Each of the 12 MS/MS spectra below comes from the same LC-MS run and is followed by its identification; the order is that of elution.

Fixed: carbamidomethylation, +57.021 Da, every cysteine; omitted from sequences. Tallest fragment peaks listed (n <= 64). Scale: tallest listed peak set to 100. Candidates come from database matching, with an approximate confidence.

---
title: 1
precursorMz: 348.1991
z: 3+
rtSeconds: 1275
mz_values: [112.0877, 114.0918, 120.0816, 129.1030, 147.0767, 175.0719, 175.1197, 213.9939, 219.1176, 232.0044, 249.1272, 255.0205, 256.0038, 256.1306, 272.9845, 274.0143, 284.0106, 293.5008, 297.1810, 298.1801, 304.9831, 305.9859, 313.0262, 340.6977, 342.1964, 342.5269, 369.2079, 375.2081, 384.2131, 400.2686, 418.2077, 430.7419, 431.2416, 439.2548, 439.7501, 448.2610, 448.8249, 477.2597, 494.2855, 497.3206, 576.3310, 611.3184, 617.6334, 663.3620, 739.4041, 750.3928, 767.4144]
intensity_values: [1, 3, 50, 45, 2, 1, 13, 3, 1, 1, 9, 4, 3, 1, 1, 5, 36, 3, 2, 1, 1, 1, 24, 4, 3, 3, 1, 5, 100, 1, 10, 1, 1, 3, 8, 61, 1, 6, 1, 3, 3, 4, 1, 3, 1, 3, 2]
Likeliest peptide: FKSSVYRR
Confidence in the match: 99%
Fragment ions: 175.12 [y1]; 494.29 [y3]; 297.18 [y4²⁺]; 340.70 [y5²⁺]; 767.41 [y6]; 384.21 [y6²⁺]; 448.26 [y7²⁺]; 477.26 [y3-NH3]; 576.33 [y4-NH3]; 663.36 [y5-NH3]; 750.39 [y6-NH3]; 375.21 [y6-H2O²⁺]; 439.25 [y7-H2O²⁺]; 439.75 [y7-NH3²⁺]; 342.20 [precursor-H2O³⁺]; 342.53 [precursor-NH3³⁺]; 147.08 [SS-CO internal]; 175.07 [SS internal]; 112.09 [imm. R-NH3]; 120.08 [imm. F]

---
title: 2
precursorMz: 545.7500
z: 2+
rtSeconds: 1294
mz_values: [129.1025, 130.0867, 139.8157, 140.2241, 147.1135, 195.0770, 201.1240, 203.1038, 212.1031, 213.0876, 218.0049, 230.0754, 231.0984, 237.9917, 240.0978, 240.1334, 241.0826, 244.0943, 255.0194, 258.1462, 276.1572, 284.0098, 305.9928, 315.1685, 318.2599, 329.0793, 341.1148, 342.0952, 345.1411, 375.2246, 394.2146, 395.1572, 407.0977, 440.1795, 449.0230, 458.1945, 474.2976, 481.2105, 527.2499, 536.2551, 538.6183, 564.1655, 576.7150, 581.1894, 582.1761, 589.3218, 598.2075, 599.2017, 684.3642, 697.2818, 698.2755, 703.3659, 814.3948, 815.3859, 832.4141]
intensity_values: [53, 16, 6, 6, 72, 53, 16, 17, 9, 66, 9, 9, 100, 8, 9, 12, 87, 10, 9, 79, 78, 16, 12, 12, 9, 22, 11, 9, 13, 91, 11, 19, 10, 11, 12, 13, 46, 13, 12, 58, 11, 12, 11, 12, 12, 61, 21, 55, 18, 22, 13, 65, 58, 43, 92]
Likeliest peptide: Q(deam)EENDVVEK
Confidence in the match: 90%
Could also be: QEENDVVEK isolated at M+1 (10%)
The extra dalton could be deamidation or an isotope peak.
Fragment ions (top candidate): 147.11 [y1]; 276.16 [y2]; 375.22 [y3]; 474.30 [y4]; 589.32 [y5]; 703.37 [y6]; 832.41 [y7]; 129.10 [y1-H2O]; 130.09 [y1-NH3]; 258.15 [y2-H2O]; 814.39 [y7-H2O]; 815.39 [y7-NH3]; 241.08 [b2-H2O]; 599.20 [b5-H2O]; 231.10 [a2]; 244.09 [EN internal]

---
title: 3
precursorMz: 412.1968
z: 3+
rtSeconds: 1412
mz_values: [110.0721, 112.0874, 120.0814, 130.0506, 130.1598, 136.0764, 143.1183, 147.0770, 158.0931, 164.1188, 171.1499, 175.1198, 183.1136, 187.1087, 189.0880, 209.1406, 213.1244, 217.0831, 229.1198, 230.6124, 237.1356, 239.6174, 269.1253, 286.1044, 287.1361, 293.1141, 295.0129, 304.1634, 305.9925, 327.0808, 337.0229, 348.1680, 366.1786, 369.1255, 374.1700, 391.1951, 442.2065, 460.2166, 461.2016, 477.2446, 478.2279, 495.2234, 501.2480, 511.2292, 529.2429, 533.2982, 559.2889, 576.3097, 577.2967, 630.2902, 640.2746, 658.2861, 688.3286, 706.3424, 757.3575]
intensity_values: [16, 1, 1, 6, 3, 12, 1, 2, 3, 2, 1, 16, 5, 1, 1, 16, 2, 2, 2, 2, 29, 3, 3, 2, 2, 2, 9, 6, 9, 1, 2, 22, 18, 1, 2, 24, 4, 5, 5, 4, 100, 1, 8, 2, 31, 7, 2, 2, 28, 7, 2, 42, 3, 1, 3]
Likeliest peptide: HVEYEVSSQ(deam)R
Confidence in the match: 99%
Fragment ions: 175.12 [y1]; 304.16 [y2]; 391.20 [y3]; 478.23 [y4]; 239.62 [y4²⁺]; 577.30 [y5]; 706.34 [y6]; 237.14 [b2]; 366.18 [b3]; 529.24 [b4]; 658.29 [b5]; 757.36 [b6]; 158.09 [y1-NH3]; 287.14 [y2-NH3]; 374.17 [y3-NH3]; 460.22 [y4-H2O]; 461.20 [y4-NH3]; 230.61 [y4-H2O²⁺]; 559.29 [y5-H2O]; 688.33 [y6-H2O]; 348.17 [b3-H2O]; 511.23 [b4-H2O]; 640.27 [b5-H2O]; 209.14 [a2]; 501.25 [a4]; 630.29 [a5]; 187.11 [VS internal]; 189.09 [SQ(deam)-CO internal]; 217.08 [SQ(deam) internal]; 229.12 [VE internal]; 293.11 [EY internal]; 110.07 [imm. H]; 112.09 [imm. R-NH3]; 136.08 [imm. Y]

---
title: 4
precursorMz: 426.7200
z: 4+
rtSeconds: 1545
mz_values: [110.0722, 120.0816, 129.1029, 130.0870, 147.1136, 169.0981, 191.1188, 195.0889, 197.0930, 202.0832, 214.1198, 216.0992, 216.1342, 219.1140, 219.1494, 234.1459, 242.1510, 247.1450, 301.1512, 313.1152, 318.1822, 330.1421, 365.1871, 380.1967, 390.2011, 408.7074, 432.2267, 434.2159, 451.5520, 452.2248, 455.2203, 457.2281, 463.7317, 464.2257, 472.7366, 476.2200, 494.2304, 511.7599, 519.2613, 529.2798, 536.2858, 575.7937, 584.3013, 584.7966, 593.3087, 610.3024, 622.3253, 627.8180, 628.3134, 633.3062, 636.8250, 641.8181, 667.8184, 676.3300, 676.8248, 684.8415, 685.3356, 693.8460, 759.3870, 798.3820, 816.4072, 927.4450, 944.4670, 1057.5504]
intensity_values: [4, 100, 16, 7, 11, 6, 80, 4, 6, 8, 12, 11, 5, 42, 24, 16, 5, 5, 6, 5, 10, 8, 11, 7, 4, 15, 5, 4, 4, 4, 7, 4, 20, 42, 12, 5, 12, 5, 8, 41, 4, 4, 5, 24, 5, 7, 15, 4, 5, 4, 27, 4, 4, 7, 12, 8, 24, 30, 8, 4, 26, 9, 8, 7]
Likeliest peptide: AFVNSQIQGHKEMSK
Confidence in the match: 99%
Fragment ions: 147.11 [y1]; 234.15 [y2]; 365.19 [y3]; 494.23 [y4]; 622.33 [y5]; 759.39 [y6]; 380.20 [y6²⁺]; 816.41 [y7]; 408.71 [y7²⁺]; 944.47 [y8]; 472.74 [y8²⁺]; 1057.55 [y9]; 529.28 [y9²⁺]; 593.31 [y10²⁺]; 636.83 [y11²⁺]; 693.85 [y12²⁺]; 219.11 [b2]; 318.18 [b3]; 432.23 [b4]; 519.26 [b5]; 129.10 [y1-H2O]; 130.09 [y1-NH3]; 216.13 [y2-H2O]; 476.22 [y4-H2O]; 927.45 [y8-NH3]; 463.73 [y8-H2O²⁺]; 464.23 [y8-NH3²⁺]; 584.30 [y10-H2O²⁺]; 584.80 [y10-NH3²⁺]; 627.82 [y11-H2O²⁺]; 628.31 [y11-NH3²⁺]; 684.84 [y12-H2O²⁺]; 685.34 [y12-NH3²⁺]; 191.12 [a2]; 195.09 [GH internal]; 202.08 [NS internal]; 214.12 [VN internal]; 216.10 [SQ internal]; 219.15 [FV-CO internal]; 242.15 [QI internal]; 247.15 [FV internal]; 301.15 [VNS internal]; 330.14 [NSQ internal]; 452.22 [GHKE internal]; 110.07 [imm. H]; 120.08 [imm. F]

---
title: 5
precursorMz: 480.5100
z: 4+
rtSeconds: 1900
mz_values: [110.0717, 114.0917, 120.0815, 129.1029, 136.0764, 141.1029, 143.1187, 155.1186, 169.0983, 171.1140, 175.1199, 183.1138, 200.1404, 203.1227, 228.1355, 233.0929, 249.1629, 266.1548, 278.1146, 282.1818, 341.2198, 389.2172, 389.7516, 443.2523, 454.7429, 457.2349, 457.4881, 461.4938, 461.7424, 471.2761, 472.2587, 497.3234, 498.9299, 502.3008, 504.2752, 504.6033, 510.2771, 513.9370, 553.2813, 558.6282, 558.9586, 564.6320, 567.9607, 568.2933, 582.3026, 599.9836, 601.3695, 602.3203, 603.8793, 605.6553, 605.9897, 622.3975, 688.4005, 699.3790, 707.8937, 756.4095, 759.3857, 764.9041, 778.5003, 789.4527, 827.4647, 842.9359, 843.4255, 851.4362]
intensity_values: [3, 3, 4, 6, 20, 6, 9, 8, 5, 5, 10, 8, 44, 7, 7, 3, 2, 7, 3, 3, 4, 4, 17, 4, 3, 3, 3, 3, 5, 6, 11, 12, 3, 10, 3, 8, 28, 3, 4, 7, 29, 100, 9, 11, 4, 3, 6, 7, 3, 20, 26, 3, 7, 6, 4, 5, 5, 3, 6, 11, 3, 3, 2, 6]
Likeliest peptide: NIYNSFHKLRDRAER
Confidence in the match: 90%
Fragment ions: 175.12 [y1]; 266.15 [y4²⁺]; 443.25 [y10³⁺]; 707.89 [y11²⁺]; 472.26 [y11³⁺]; 510.28 [y12³⁺]; 564.63 [y13³⁺]; 228.14 [b2]; 582.30 [b14³⁺]; 699.38 [y11-NH3²⁺]; 200.14 [a2]; 278.11 [YN internal]; 110.07 [imm. H]; 120.08 [imm. F]; 136.08 [imm. Y]

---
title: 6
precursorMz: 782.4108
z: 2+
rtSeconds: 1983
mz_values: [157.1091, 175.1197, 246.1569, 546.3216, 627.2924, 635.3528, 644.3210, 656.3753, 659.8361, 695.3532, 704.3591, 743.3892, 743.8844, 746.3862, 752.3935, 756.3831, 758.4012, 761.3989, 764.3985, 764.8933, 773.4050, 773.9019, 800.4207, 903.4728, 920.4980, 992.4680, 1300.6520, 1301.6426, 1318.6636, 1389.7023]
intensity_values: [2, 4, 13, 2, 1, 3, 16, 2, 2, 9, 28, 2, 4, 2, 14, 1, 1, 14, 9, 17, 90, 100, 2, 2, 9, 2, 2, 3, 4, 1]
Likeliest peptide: RMLGADREFIEAR
Confidence in the match: 99%
Fragment ions: 175.12 [y1]; 246.16 [y2]; 635.35 [y5]; 764.40 [y6]; 920.50 [y7]; 704.36 [y12²⁺]; 644.32 [b6]; 800.42 [b7]; 1318.66 [b11]; 659.84 [b11²⁺]; 1389.70 [b12]; 695.35 [b12²⁺]; 157.11 [y1-H2O]; 746.39 [y6-H2O]; 903.47 [y7-NH3]; 627.29 [b6-NH3]; 1300.65 [b11-H2O]; 1301.64 [b11-NH3]; 773.41 [precursor-H2O²⁺]; 773.90 [precursor-NH3²⁺]

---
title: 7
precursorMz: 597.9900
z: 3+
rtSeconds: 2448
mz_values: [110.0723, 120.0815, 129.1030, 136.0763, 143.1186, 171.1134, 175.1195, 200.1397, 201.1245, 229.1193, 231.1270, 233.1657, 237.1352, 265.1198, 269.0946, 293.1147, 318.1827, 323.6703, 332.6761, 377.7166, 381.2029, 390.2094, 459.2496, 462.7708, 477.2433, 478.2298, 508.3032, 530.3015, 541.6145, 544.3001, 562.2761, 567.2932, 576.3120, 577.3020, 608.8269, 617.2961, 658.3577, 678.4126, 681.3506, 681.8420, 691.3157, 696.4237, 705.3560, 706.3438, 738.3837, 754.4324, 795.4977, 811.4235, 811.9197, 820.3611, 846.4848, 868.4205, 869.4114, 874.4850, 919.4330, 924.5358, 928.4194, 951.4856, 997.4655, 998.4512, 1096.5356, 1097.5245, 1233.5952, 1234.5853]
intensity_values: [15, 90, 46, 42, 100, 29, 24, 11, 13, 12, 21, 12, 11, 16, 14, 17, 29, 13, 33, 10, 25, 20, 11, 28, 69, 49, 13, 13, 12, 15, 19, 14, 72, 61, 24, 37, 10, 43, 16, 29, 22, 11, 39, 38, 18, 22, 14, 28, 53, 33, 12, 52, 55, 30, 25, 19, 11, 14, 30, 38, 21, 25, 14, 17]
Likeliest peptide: GLFLKHVEYEVSSQR
Confidence in the match: 99%
Fragment ions: 175.12 [y1]; 390.21 [y3]; 477.24 [y4]; 576.31 [y5]; 705.36 [y6]; 868.42 [y7]; 997.47 [y8]; 1096.54 [y9]; 1233.60 [y10]; 617.30 [y10²⁺]; 681.35 [y11²⁺]; 811.42 [y13²⁺]; 171.11 [b2]; 318.18 [b3]; 696.42 [b6]; 795.50 [b7]; 924.54 [b8]; 462.77 [b8²⁺]; 544.30 [b9²⁺]; 608.83 [b10²⁺]; 658.36 [b11²⁺]; 678.41 [b6-H2O]; 143.12 [a2]; 201.12 [VE-CO internal]; 229.12 [VE internal]; 237.14 [HV internal]; 265.12 [EY-CO internal]; 293.11 [EY internal]; 110.07 [imm. H]; 120.08 [imm. F]; 136.08 [imm. Y]; 811.92 [y13²⁺ isotope]

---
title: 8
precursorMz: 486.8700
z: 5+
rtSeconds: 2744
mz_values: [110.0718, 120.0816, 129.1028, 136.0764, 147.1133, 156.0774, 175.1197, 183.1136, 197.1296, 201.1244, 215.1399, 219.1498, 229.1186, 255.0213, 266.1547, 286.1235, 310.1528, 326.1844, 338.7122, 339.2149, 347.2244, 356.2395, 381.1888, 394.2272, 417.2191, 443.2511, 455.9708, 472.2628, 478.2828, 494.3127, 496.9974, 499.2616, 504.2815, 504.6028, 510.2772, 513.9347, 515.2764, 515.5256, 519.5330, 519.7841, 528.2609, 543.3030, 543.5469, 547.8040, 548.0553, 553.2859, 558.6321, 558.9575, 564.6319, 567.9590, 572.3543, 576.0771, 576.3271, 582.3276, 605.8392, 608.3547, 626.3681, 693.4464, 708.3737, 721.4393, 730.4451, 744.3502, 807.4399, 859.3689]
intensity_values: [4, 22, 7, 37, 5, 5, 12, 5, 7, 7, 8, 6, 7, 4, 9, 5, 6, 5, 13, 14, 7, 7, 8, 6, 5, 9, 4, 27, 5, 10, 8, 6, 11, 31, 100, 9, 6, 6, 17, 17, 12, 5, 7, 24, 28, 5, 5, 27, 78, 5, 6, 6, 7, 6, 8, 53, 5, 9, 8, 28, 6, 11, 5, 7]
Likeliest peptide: ELIRNIYNSFHKLRDRAER
Confidence in the match: 90%
Fragment ions: 175.12 [y1]; 266.15 [y4²⁺]; 394.23 [y9³⁺]; 443.25 [y10³⁺]; 472.26 [y11³⁺]; 510.28 [y12³⁺]; 564.63 [y13³⁺]; 626.37 [b5]; 582.33 [y9-NH3²⁺]; 494.31 [b4-H2O]; 608.35 [b5-H2O]; 721.44 [b6-H2O]; 215.14 [a2]; 110.07 [imm. H]; 120.08 [imm. F]; 136.08 [imm. Y]

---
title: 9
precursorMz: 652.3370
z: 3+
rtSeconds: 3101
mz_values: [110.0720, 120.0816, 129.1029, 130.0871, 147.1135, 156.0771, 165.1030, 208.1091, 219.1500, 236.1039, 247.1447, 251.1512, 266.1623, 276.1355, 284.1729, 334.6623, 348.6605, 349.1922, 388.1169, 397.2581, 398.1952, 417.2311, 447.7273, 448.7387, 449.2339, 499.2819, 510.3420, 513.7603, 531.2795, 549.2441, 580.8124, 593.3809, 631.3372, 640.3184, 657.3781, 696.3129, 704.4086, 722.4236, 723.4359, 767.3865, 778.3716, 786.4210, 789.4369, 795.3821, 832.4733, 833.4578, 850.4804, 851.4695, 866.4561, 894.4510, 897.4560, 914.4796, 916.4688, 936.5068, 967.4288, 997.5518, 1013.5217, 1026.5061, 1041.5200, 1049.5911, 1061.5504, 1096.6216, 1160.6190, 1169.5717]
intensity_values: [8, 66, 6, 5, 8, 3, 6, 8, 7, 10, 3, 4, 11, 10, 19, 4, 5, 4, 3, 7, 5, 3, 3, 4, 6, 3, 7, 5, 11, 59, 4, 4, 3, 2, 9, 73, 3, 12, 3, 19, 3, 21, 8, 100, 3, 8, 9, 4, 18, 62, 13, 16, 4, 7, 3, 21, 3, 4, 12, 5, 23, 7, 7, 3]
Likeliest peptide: RYNDFVVFQEM(ox)LLHK
Confidence in the match: 99%
Fragment ions: 147.11 [y1]; 284.17 [y2]; 397.26 [y3]; 510.34 [y4]; 657.38 [y5]; 786.42 [y6]; 914.48 [y7]; 1061.55 [y8]; 531.28 [y8²⁺]; 1160.62 [y9]; 580.81 [y9²⁺]; 549.24 [b4]; 696.31 [b5]; 348.66 [b5²⁺]; 795.38 [b6]; 398.20 [b6²⁺]; 894.45 [b7]; 447.73 [b7²⁺]; 1041.52 [b8]; 1169.57 [b9]; 129.10 [y1-H2O]; 130.09 [y1-NH3]; 266.16 [y2-H2O]; 593.38 [y5-CH4SO]; 722.42 [y6-CH4SO]; 850.48 [y7-CH4SO]; 897.46 [y7-NH3]; 448.74 [y7-H2O²⁺]; 449.23 [y7-NH3²⁺]; 997.55 [y8-CH4SO]; 499.28 [y8-CH4SO²⁺]; 1096.62 [y9-CH4SO]; 767.39 [a6]; 866.46 [a7]; 1013.52 [a8]; 219.15 [FV-CO internal]; 247.14 [FV internal]; 251.15 [LH internal]; 276.14 [FQ internal]; 110.07 [imm. H]; 120.08 [imm. F]

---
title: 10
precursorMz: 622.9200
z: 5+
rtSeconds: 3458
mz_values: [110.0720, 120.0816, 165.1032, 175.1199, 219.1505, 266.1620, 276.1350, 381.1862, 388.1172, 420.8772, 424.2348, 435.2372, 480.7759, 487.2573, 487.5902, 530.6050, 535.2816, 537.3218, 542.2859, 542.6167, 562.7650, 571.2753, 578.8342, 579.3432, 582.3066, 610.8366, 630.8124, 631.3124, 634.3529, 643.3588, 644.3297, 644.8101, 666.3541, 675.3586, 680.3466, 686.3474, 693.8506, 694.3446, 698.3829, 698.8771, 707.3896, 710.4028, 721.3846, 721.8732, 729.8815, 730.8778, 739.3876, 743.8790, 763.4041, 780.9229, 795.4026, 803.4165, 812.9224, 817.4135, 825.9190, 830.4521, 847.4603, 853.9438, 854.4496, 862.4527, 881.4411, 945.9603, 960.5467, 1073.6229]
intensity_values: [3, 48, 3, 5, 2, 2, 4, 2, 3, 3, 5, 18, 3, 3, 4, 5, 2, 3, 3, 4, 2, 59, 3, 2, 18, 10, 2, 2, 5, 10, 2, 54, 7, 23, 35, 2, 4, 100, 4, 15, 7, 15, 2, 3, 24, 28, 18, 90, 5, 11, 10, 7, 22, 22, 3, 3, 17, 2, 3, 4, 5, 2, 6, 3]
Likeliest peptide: SSVYRRYNDFVVFQEM(ox)LLHKFPYR
Confidence in the match: 99%
Fragment ions: 175.12 [y1]; 435.24 [y3]; 582.31 [y4]; 710.40 [y5]; 847.46 [y6]; 424.23 [y6²⁺]; 960.55 [y7]; 480.78 [y7²⁺]; 1073.62 [y8]; 537.32 [y8²⁺]; 610.84 [y9²⁺]; 675.36 [y10²⁺]; 739.39 [y11²⁺]; 812.92 [y12²⁺]; 542.29 [y12³⁺]; 862.45 [y13²⁺]; 571.28 [b9²⁺]; 381.19 [b9³⁺]; 644.81 [b10²⁺]; 694.34 [b11²⁺]; 743.88 [b12²⁺]; 817.41 [b13²⁺]; 881.44 [b14²⁺]; 945.96 [b15²⁺]; 578.83 [y9-CH4SO²⁺]; 643.36 [y10-CH4SO²⁺]; 666.35 [y10-H2O²⁺]; 707.39 [y11-CH4SO²⁺]; 730.88 [y11-NH3²⁺]; 780.92 [y12-CH4SO²⁺]; 830.45 [y13-CH4SO²⁺]; 853.94 [y13-NH3²⁺]; 562.77 [b9-NH3²⁺]; 266.16 [HK internal]; 276.14 [FQ internal]; 110.07 [imm. H]; 120.08 [imm. F]; 542.62 [y12³⁺ isotope]; 854.45 [y13-NH3²⁺ isotope]

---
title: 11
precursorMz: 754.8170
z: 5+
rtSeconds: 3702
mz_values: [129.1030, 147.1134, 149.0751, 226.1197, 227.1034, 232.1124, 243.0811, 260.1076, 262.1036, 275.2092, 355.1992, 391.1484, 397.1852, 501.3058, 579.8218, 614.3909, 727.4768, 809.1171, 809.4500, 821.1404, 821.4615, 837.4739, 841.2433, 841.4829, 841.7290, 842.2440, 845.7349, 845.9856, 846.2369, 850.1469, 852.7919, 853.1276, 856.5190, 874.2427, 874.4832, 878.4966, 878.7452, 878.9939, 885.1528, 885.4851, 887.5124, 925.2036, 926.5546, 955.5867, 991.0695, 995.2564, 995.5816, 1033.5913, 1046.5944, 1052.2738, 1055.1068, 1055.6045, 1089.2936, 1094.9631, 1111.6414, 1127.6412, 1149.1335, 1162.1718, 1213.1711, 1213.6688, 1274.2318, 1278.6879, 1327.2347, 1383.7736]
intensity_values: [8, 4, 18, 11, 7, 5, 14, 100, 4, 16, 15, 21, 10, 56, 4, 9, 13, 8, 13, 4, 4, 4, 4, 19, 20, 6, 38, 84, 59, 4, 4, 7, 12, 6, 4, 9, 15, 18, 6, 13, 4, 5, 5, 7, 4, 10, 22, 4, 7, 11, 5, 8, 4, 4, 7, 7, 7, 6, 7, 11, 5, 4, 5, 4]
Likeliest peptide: MQMPQGNPLLLSHTLQELLARDTVQVELIPEKK
Confidence in the match: 99%
Fragment ions: 147.11 [y1]; 275.21 [y2]; 501.31 [y4]; 614.39 [y5]; 727.48 [y6]; 856.52 [y7]; 955.59 [y8]; 926.55 [y16²⁺]; 991.07 [y17²⁺]; 1055.11 [y18²⁺]; 1111.64 [y19²⁺]; 1162.17 [y20²⁺]; 887.51 [y23³⁺]; 925.20 [y24³⁺]; 995.26 [y26³⁺]; 1052.27 [y28³⁺]; 1094.96 [y29³⁺]; 1213.67 [y32³⁺]; 260.11 [b2]; 391.15 [b3]; 129.10 [y1-H2O]; 1046.59 [y18-NH3²⁺]; 243.08 [b2-NH3]; 232.11 [a2]; 226.12 [PQ internal]; 227.10 [PE internal]; 355.20 [PEK internal]; 397.19 [PQGN internal]; 1055.60 [y18²⁺ isotope]

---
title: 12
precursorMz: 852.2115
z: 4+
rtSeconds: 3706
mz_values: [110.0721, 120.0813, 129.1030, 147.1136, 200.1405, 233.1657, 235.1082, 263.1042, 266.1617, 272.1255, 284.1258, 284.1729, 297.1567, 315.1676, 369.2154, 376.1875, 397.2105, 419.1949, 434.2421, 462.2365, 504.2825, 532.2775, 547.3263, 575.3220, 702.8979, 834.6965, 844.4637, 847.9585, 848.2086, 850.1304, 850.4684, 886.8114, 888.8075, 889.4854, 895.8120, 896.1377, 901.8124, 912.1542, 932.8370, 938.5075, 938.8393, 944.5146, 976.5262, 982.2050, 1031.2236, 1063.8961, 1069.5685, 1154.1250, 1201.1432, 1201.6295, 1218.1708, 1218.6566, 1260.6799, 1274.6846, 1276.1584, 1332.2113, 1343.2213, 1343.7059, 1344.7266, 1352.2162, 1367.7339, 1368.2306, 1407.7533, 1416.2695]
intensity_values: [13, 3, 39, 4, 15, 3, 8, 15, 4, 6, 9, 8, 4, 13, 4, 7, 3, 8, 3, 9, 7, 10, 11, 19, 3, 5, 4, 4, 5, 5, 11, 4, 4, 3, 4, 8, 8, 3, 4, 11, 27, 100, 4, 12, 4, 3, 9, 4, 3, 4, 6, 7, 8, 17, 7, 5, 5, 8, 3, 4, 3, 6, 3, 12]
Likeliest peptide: AKDFLPADIQAQFAISRELIRNIYNSFHK
Confidence in the match: 90%
Fragment ions: 147.11 [y1]; 284.17 [y2]; 702.90 [y11²⁺]; 1154.13 [y19²⁺]; 1218.17 [y20²⁺]; 1274.68 [y21²⁺]; 850.13 [y21³⁺]; 1332.21 [y22²⁺]; 1367.73 [y23²⁺]; 912.15 [y23³⁺]; 1416.27 [y24²⁺]; 944.51 [y24³⁺]; 982.21 [y25³⁺]; 1031.22 [y26³⁺]; 1069.57 [y27³⁺]; 200.14 [b2]; 315.17 [b3]; 462.24 [b4]; 575.32 [b5]; 129.10 [y1-H2O]; 266.16 [y2-H2O]; 1407.75 [y24-NH3²⁺]; 297.16 [b3-H2O]; 434.24 [a4]; 547.33 [a5]; 847.96 [precursor-NH3⁴⁺]; 235.11 [SF internal]; 263.10 [DF internal]; 284.13 [PAD internal]; 376.19 [DFL internal]; 397.21 [LPAD internal]; 504.28 [KDFL internal]; 110.07 [imm. H]; 120.08 [imm. F]; 848.21 [precursor-NH3⁴⁺ isotope]; 850.47 [y21³⁺ isotope]; 1368.23 [y23²⁺ isotope]

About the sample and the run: The analysed material came from Homo sapiens. Proteolysis was carried out with trypsin. Frag. method: HCD.